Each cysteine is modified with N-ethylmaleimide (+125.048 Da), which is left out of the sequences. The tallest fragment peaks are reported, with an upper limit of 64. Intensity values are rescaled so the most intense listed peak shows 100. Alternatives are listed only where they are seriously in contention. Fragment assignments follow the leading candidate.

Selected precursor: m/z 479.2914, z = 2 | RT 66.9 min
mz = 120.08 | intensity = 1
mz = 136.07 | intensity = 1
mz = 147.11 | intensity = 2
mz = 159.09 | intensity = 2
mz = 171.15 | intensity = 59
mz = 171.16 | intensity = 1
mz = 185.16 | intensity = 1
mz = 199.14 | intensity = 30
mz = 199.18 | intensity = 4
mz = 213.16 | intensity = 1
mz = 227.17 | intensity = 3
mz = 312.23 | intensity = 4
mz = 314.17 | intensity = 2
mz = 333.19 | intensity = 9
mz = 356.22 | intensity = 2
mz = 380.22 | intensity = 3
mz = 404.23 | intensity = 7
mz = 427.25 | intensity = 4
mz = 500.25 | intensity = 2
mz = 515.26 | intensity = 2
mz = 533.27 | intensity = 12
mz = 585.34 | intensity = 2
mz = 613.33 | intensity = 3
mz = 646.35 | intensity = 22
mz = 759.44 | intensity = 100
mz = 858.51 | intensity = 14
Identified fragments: 147.11 (y1), 333.19 (y2), 404.23 (y3), 533.27 (y4), 646.35 (y5), 759.44 (y6), 380.22 (y6²⁺), 858.51 (y7), 199.14 (b2), 312.23 (b3), 515.26 (y4-H2O), 171.15 (a2), 185.16 (internal-VL-CO), 199.18 (internal-LL-CO), 213.16 (internal-VL), 227.17 (internal-LL), 314.17 (internal-LEA), 356.22 (internal-LLE), 427.25 (internal-LLEA), 500.25 (internal-LEAW), 159.09 (immonium W)
Peptide call: VVLLEAWK - high
Mods: none
Molecular formula: C47H76N10O11
Explained intensity: 97%
Cleavages seen: 7 of 7
Precursor neutral mass: 956.568 Da
Residues the ladder does not order: none

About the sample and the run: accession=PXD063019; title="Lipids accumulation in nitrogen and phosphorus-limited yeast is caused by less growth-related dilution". The study's record names Yarrowia lipolytica and Rhodotorula toruloides. Digestion protease: trypsin. Fragmentation technique: HCD.